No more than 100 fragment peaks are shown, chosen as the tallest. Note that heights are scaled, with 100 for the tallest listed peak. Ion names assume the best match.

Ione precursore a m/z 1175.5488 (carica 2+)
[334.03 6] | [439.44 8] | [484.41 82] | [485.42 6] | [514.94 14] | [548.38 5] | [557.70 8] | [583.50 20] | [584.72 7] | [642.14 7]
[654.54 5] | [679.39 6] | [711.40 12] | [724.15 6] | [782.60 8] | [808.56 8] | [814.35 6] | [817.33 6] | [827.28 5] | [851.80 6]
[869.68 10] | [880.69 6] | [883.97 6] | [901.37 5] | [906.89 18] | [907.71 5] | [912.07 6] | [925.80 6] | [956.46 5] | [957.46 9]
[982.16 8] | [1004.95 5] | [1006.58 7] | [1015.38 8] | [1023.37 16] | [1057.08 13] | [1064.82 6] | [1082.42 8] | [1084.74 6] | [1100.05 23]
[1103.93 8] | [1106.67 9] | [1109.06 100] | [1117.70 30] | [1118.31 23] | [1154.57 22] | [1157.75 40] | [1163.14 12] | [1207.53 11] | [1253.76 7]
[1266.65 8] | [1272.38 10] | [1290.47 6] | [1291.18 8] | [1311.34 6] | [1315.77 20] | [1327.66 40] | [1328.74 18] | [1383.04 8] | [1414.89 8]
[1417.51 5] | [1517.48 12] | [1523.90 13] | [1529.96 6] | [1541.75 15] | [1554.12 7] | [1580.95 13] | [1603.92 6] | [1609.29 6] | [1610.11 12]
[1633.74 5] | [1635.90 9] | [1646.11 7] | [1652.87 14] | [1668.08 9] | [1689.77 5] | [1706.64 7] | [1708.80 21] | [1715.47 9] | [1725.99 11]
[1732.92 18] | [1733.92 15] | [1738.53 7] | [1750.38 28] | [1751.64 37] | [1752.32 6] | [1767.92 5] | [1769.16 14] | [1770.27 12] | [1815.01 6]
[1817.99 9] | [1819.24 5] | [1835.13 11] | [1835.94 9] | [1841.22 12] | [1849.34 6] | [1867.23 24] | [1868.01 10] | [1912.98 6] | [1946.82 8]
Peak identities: {"439.44": "b4", "484.41": "y4", "485.42": "y4 13C", "583.50": "y5", "654.54": "b7", "711.40": "y6", "782.60": "y7", "869.68": "y8", "1023.37": "b10", "1084.74": "y10", "1253.76": "y12-NH3", "1266.65": "b13", "1327.66": "y13", "1328.74": "y13 13C", "1529.96": "y15", "1541.75": "b17-H3PO4", "1767.92": "b18", "1946.82": "b20-NH3"}
Best hit: VPLEAGSS(ph)SDGEGQSSAQVPVLR
Probability: 0.50
Next best: VPLEAGS(ph)SSDGEGQSSAQVPVLR [0.30]; VPLEAGSSS(ph)DGEGQSSAQVPVLR [0.20]
The peaks do not settle the modification site.

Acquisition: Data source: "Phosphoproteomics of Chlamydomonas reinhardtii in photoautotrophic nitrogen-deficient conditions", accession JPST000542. Sample conditions: organism: Chlamydomonas reinhardtii; material: cells; genotype: wild type; medium: photoautotrophic, nitrogen-deficient, air with 5% CO2. Proteins were subjected to digestion with trypsin. Instrument of acquisition: LTQ Orbitrap. Expect fragment mass errors of up to 0.5 m/z.